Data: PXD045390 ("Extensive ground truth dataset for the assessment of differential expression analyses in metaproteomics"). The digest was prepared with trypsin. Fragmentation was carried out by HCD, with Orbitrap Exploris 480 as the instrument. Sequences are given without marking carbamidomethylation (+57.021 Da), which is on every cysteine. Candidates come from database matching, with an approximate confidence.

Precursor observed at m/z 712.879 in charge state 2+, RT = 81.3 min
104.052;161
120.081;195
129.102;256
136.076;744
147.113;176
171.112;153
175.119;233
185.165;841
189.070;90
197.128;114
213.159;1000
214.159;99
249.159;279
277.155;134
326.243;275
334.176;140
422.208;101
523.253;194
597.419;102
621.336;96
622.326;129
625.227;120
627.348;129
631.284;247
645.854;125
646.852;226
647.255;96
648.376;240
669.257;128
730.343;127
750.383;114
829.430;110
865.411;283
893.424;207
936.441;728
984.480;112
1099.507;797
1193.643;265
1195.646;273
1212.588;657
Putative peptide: VILYADQVTGSMK [99%]
Modifications: none; Formula: C63H105N15O20S; Theoretical neutral mass: 1423.7381 Da; Share of listed intensity explained: 65%; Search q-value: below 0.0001; Stretches of unproven order: V1-I2, G10-M12
Identified fragments: 104.052: immonium M; 129.102: y1-H2O; 136.076: immonium Y; 147.113: y1; 185.165: a2; 213.159: b2; 249.159: int. LY-CO; 277.155: int. LY; 326.243: b3; 422.208: y4; 523.253: y5; 622.326: y6; 750.383: y7; 865.411: y8; 936.441: y9; 1099.507: y10; 1212.588: y11